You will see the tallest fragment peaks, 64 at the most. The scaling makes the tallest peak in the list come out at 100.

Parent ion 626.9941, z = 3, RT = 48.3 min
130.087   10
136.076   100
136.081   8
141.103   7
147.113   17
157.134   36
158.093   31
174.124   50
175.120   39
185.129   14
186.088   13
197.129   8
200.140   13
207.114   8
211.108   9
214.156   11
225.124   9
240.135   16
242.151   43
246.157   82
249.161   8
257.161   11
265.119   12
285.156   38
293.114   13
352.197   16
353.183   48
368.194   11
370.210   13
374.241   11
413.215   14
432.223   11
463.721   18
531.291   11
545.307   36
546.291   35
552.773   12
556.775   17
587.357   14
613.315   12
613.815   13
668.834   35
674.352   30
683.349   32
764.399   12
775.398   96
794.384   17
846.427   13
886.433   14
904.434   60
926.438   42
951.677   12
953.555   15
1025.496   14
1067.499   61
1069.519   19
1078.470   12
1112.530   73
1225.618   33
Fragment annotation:
130.087 y1-NH3
147.113 y1
257.161 a2
285.156 b2
370.210 internal QQL
374.241 y3
413.215 b3
463.721 y8 2+
546.291 y5
556.775 y10 2+
613.315 y11 2+
613.815 y11 2+ isotope
668.834 y12-NH3 2+
683.349 y6
794.384 y7-NH3
926.438 y8
953.555 b8
1025.496 y9
1112.530 y10
1225.618 y11
Leading candidate: [+57.0215]-VQQLQISVDQHGDNLK
Chance of being right: 70%
Alternative assignments: anything else - 30%

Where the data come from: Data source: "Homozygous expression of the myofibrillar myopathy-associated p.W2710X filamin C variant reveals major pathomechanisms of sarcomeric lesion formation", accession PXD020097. Sample: Mus musculus. Proteolysis: trypsin. These spectra were measured on Q Exactive.